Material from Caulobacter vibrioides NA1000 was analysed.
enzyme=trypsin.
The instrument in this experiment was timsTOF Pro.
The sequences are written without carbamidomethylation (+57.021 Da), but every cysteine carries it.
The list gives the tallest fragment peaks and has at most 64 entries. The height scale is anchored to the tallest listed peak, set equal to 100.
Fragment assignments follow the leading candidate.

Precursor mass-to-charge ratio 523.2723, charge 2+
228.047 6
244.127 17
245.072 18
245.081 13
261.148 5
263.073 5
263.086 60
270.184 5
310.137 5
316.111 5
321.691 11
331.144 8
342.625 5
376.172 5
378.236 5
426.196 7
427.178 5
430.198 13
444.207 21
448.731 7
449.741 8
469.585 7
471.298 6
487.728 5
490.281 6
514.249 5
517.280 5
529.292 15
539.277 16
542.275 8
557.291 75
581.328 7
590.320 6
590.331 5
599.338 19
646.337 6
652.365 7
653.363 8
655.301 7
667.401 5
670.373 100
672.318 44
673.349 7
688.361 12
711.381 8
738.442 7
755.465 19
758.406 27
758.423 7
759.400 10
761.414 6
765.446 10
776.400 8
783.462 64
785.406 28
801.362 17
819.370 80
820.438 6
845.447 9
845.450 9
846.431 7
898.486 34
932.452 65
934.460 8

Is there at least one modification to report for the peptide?
Modifications to report: none.

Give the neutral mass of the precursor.
Computed: 1044.530 Da. Method: (m/z − 1.00728) × 2.

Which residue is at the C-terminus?
Residue: glutamate (E).

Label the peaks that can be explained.
244.127: internal KD, 263.086: y2+, 316.111: internal DEA, 376.172: y3+, 444.207: internal KDEA, 449.741: b8++, 581.328: b5-H2O+, 599.338: b5+, 652.365: b6-H2O+, 670.373: b6+, 755.465: a7+, 765.446: b7-H2O+, 783.462: b7+, 801.362: y7-H2O+, 819.370: y7+, 898.486: b8+, 932.452: y8+

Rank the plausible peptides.
ILKDEAIDE (near certain)

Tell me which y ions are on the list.
y2, y3, y7 and y8.

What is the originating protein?
Ribonuclease D (rnd, A0A0H3CAA2), residues 235 to 243.

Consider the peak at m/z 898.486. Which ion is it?
m/z 898.486 is labelled b8+, which refers to the first 8 residues (ILKDEAID), charge 1+.